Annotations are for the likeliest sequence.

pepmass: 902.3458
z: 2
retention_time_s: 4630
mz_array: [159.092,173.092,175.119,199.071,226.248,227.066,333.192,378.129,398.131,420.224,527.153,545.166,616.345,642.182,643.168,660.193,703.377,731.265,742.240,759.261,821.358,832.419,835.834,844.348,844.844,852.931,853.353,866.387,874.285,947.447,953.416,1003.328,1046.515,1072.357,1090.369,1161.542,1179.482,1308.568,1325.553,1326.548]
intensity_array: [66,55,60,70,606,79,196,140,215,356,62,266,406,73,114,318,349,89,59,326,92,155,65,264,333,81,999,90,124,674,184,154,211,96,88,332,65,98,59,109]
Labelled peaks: 333.192 [y2+]; 420.224 [y3+]; 616.345 [y5+]; 703.377 [y6+]; 832.419 [y7+]; 947.447 [y8+]; 1046.515 [y9+]; 1161.542 [y10+]; 1308.568 [y11+]; 227.066 [b2-H3PO4+]; 398.131 [b4-H3PO4+]; 545.166 [b5-H3PO4+]; 660.193 [b6-H3PO4+]; 759.261 [b7-H3PO4+]; 874.285 [b8-H3PO4+]; 1003.328 [b9-H3PO4+]; 1090.369 [b10-H3PO4+]; 853.353 [p-H3PO4++]; 159.092 [immonium W]
Sequences that fit:
  (+42.01)-S(+79.97)DGNM(+15.99)DVDESPVSWK, 99%
PTMs: acetylation on the N-terminus, phosphorylation on S1 and oxidation on M5; Chemical formula: C71H107N18O33PS; Error: +3.6 ppm; Share of listed intensity explained: 66%; Bonds covered: 9 of 14; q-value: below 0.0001; Observed mass: 1802.677 Da; Order taken from the database: S1-N4, P11-V12, W14-K15

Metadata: The sample material stems from Arabidopsis thaliana. Enzymatic digestion was performed using trypsin. Run on Q Exactive, fragmented with HCD.